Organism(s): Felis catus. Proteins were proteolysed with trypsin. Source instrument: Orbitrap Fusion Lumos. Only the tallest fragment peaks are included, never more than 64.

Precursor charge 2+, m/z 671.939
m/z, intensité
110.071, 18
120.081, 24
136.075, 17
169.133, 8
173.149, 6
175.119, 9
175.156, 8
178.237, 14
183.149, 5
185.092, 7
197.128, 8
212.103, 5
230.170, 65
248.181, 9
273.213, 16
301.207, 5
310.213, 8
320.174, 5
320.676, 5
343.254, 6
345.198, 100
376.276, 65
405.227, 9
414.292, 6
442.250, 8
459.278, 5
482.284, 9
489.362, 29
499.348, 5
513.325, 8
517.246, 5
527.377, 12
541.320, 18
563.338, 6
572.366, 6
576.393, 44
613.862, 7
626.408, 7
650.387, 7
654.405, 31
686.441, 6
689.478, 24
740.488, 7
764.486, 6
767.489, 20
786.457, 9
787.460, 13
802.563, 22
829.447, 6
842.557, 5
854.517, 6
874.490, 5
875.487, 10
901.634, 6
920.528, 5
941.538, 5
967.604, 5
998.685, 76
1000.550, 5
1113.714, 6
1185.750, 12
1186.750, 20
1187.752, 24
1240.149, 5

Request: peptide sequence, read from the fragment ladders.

The precursor, m/z 671.939 with charge state 2+, has neutral mass 1341.863 Da.

y ladder (C-terminus first), start = water + proton (19.018):
y1 376.276: +357.258 = K(+229.16)
y2 489.362: +113.086 = L/I
y3 576.393: +87.031 = S
y4 689.478: +113.085 = L/I
y5 802.563: +113.085 = L/I
y6 901.634: +99.071 = V
y7 998.685: +97.051 = P
Beyond the last y ion, up to the whole peptide (MH+): 344.19 = D with the terminal +229.16

Reading from the N-terminal end, the b series starts at a proton (1.007):
b1 345.198: +344.191 = D with the terminal +229.16
b2 442.250: +97.052 = P
b3 541.320: +99.070 = V
b4 654.405: +113.085 = L/I
b5 767.489: +113.084 = L/I
b6 854.517: +87.028 = S
b7 967.604: +113.087 = L/I
Beyond the last b ion, up to the whole peptide (MH+, less water): 357.26 = K(+229.16)

Sequence matched: (tmt)-DPVLISLK(tmt) (theoretical mass 1341.864 Da). Note that the steps do not separate L from I.

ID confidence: 99%
Peak identities:
  169.133 PV-CO internal
  197.128 PV internal
  230.170 cleaved tag
  310.213 PVL internal
  345.198 b(1)
  376.276 y(1)
  442.250 b(2)
  489.362 y(2)
  513.325 a(3)
  541.320 b(3)
  576.393 y(3)
  626.408 a(4)
  654.405 b(4)
  689.478 y(4)
  767.489 b(5)
  802.563 y(5)
  854.517 b(6)
  901.634 y(6)
  967.604 b(7)
  998.685 y(7)